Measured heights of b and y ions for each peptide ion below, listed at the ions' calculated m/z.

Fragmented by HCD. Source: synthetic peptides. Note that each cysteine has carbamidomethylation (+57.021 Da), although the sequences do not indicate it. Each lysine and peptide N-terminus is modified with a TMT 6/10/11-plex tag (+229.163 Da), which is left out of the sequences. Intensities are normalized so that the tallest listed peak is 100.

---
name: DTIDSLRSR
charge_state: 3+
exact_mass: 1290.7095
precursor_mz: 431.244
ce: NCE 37
msms:
- {m_z: 309.6877, ab: 100, label: "y5++"}
- {m_z: 446.2448, ab: 71, label: "b2+"}
- {m_z: 674.3558, ab: 59, label: "b4+"}
- {m_z: 474.2671, ab: 28, label: "y8++"}
- {m_z: 175.1190, ab: 27, label: "y1+"}
- {m_z: 345.1971, ab: 27, label: "b1+"}
- {m_z: 418.2521, ab: 24, label: "y3+"}
- {m_z: 559.3289, ab: 22, label: "b3+"}
- {m_z: 262.1510, ab: 18, label: "y2+"}
- {m_z: 531.3362, ab: 10, label: "y4+"}
- {m_z: 761.3879, ab: 9, label: "b5+"}
- {m_z: 266.1717, ab: 8, label: "y4++"}
- {m_z: 733.3951, ab: 7, label: "y6+"}
- {m_z: 618.3682, ab: 6, label: "y5+"}
- {m_z: 367.2012, ab: 4, label: "y6++"}
- {m_z: 423.7432, ab: 4, label: "y7++"}
- {m_z: 209.6297, ab: 3, label: "y3++"}
- {m_z: 515.7902, ab: 3, label: "b7++"}
- {m_z: 846.4792, ab: 2, label: "y7+"}
- {m_z: 874.4719, ab: 1, label: "b6+"}

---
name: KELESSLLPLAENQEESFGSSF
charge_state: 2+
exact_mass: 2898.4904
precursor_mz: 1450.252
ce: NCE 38
msms:
- {m_z: 1358.8296, ab: 100, label: "b8+"}
- {m_z: 1245.7455, ab: 90, label: "b7+"}
- {m_z: 1132.6614, ab: 65, label: "b6+"}
- {m_z: 958.5974, ab: 44, label: "b4+"}
- {m_z: 716.4707, ab: 41, label: "b2+"}
- {m_z: 587.4281, ab: 39, label: "b1+"}
- {m_z: 1045.6294, ab: 25, label: "b5+"}
- {m_z: 829.5547, ab: 23, label: "b3+"}
- {m_z: 253.1183, ab: 14, label: "y2+"}
- {m_z: 1568.9663, ab: 9, label: "b10+"}
- {m_z: 166.0863, ab: 8, label: "y1+"}
- {m_z: 820.5054, ab: 8, label: "b11++"}
- {m_z: 544.2402, ab: 6, label: "y5+"}
- {m_z: 885.0267, ab: 6, label: "b12++"}
- {m_z: 942.0482, ab: 5, label: "b13++"}
- {m_z: 1006.0775, ab: 4, label: "b14++"}
- {m_z: 1640.0035, ab: 4, label: "b11+"}
- {m_z: 340.1503, ab: 3, label: "y3+"}
- {m_z: 397.1718, ab: 3, label: "y4+"}
- {m_z: 631.2722, ab: 3, label: "y6+"}
- {m_z: 1070.5988, ab: 3, label: "b15++"}
- {m_z: 1455.8823, ab: 3, label: "b9+"}
- {m_z: 1135.1200, ab: 1, label: "b16++"}
- {m_z: 1769.0460, ab: 1, label: "b12+"}

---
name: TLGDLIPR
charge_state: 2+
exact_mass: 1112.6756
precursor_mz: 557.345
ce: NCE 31
msms:
- {m_z: 616.3503, ab: 100, label: "b4+"}
- {m_z: 498.3398, ab: 93, label: "y4+"}
- {m_z: 842.5185, ab: 40, label: "b6+"}
- {m_z: 729.4344, ab: 31, label: "b5+"}
- {m_z: 272.1717, ab: 20, label: "y2+"}
- {m_z: 783.4723, ab: 11, label: "y7+"}
- {m_z: 331.2179, ab: 10, label: "b1+"}
- {m_z: 175.1190, ab: 9, label: "y1+"}
- {m_z: 670.3882, ab: 8, label: "y6+"}
- {m_z: 444.3019, ab: 6, label: "b2+"}
- {m_z: 385.2558, ab: 3, label: "y3+"}
- {m_z: 939.5712, ab: 3, label: "b7+"}
- {m_z: 501.3234, ab: 2, label: "b3+"}

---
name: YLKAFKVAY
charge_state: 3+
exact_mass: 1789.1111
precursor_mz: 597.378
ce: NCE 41
msms:
- {m_z: 393.2336, ab: 100, label: "b1+"}
- {m_z: 642.9077, ab: 83, label: "y7++"}
- {m_z: 927.5501, ab: 67, label: "y6+"}
- {m_z: 709.4446, ab: 56, label: "y4+"}
- {m_z: 506.3176, ab: 55, label: "b2+"}
- {m_z: 541.3442, ab: 49, label: "b5++"}
- {m_z: 699.4497, ab: 47, label: "y8++"}
- {m_z: 856.5130, ab: 42, label: "y5+"}
- {m_z: 432.2914, ab: 38, label: "b3++"}
- {m_z: 467.8099, ab: 36, label: "b4++"}
- {m_z: 863.5755, ab: 25, label: "b3+"}
- {m_z: 934.6126, ab: 17, label: "b4+"}
- {m_z: 1081.6810, ab: 11, label: "b5+"}
- {m_z: 182.0812, ab: 10, label: "y1+"}
- {m_z: 719.9731, ab: 7, label: "b6++"}
- {m_z: 253.1183, ab: 4, label: "y2+"}

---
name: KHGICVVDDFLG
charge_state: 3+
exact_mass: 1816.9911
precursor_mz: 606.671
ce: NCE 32
msms:
- {m_z: 741.9106, ab: 100, label: "b9++"}
- {m_z: 577.3494, ab: 24, label: "b6++"}
- {m_z: 527.8152, ab: 15, label: "b5++"}
- {m_z: 815.4448, ab: 14, label: "b10++"}
- {m_z: 189.1234, ab: 12, label: "y2+"}
- {m_z: 684.3971, ab: 12, label: "b8++"}
- {m_z: 626.8837, ab: 11, label: "b7++"}
- {m_z: 447.7999, ab: 7, label: "b4++"}
- {m_z: 362.7471, ab: 2, label: "b2++"}
- {m_z: 391.2579, ab: 2, label: "b3++"}
- {m_z: 587.4281, ab: 2, label: "b1+"}
- {m_z: 724.4870, ab: 1, label: "b2+"}

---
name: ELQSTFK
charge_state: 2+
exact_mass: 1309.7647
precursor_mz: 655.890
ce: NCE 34
msms:
- {m_z: 359.2128, ab: 100, label: "b1+"}
- {m_z: 472.2969, ab: 57, label: "b2+"}
- {m_z: 711.4238, ab: 57, label: "y4+"}
- {m_z: 600.3555, ab: 56, label: "b3+"}
- {m_z: 952.5665, ab: 54, label: "y6+"}
- {m_z: 376.2757, ab: 51, label: "y1+"}
- {m_z: 839.4824, ab: 43, label: "y5+"}
- {m_z: 523.3442, ab: 31, label: "y2+"}
- {m_z: 788.4351, ab: 26, label: "b5+"}
- {m_z: 624.3918, ab: 24, label: "y3+"}
- {m_z: 687.3875, ab: 22, label: "b4+"}
- {m_z: 935.5035, ab: 18, label: "b6+"}

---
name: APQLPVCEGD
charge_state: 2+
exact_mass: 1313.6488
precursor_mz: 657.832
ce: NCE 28
msms:
- {m_z: 639.4027, ab: 100, label: "b4+"}
- {m_z: 835.5239, ab: 42, label: "b6+"}
- {m_z: 676.2607, ab: 30, label: "y6+"}
- {m_z: 480.1395, ab: 24, label: "y4+"}
- {m_z: 526.3187, ab: 18, label: "b3+"}
- {m_z: 995.5546, ab: 11, label: "b7+"}
- {m_z: 301.2073, ab: 9, label: "b1+"}
- {m_z: 134.0448, ab: 6, label: "y1+"}
- {m_z: 320.1089, ab: 4, label: "y3+"}
- {m_z: 191.0663, ab: 3, label: "y2+"}
- {m_z: 789.3447, ab: 3, label: "y7+"}
- {m_z: 736.4555, ab: 2, label: "b5+"}
- {m_z: 1124.5972, ab: 2, label: "b8+"}
- {m_z: 1014.4561, ab: 1, label: "y9+"}

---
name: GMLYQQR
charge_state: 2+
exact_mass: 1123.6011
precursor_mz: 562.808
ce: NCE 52
msms:
- {m_z: 418.2321, ab: 100, label: "b2+"}
- {m_z: 175.1190, ab: 49, label: "y1+"}
- {m_z: 287.1917, ab: 44, label: "b1+"}
- {m_z: 531.3162, ab: 43, label: "b3+"}
- {m_z: 303.1775, ab: 7, label: "y2+"}
- {m_z: 694.3796, ab: 5, label: "b4+"}
- {m_z: 431.2361, ab: 3, label: "y3+"}
- {m_z: 594.2994, ab: 3, label: "y4+"}
- {m_z: 707.3835, ab: 1, label: "y5+"}
- {m_z: 822.4381, ab: 1, label: "b5+"}